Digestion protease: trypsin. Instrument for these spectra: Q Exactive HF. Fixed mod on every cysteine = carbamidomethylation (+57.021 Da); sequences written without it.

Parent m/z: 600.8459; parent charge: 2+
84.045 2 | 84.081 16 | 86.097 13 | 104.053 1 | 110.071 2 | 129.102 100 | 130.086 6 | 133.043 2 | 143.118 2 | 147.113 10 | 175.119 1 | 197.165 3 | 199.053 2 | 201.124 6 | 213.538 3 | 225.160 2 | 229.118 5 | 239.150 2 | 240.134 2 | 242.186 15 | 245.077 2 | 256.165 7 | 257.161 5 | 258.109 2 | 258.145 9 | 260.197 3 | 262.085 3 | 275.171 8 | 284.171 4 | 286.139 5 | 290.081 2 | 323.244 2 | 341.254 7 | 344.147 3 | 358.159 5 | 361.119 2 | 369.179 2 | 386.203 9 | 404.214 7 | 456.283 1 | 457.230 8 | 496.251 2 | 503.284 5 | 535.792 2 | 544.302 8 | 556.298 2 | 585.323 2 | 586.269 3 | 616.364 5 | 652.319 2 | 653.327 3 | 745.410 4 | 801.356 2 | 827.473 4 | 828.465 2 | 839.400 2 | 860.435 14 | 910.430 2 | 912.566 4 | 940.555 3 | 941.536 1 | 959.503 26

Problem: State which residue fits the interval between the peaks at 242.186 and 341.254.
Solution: A residue mass of 99.068, that of valine (V), matches the observed gap of 99.068.

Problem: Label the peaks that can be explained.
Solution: Imm-E-H2O at 84.045 | Imm-K-NH3 at 84.081 | Imm-L/I at 86.097 | y1-H2O at 129.102 | y1-NH3 at 130.086 | y1 at 147.113 | internal VE-CO at 201.124 | b2-NH3 at 225.160 | internal VE at 229.118 | b2 at 242.186 | internal DE at 245.077 | y2-H2O at 257.161 | internal EQ at 258.109 | y2-NH3 at 258.145 | y2 at 275.171 | b3-H2O at 323.244 | b3 at 341.254 | internal VDE at 344.147 | internal DEL at 358.159 | y3-H2O at 386.203 | y3 at 404.214 | b4 at 456.283 | internal VDEL at 457.230 | y4 at 503.284 | y9-NH3^2+ at 535.792 | y9^2+ at 544.302 | b5 at 585.323 | y5 at 616.364 | y6 at 745.410 | y7 at 860.435 | y8 at 959.503

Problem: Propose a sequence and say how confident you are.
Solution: LKVDELVEQK, 99%

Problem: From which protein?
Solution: C-type lectin domain-containing protein (DPMN_160542, A0A9D4ENN9), residues 208 to 217.

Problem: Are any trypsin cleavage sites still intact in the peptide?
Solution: Total missed: 1 (after K2).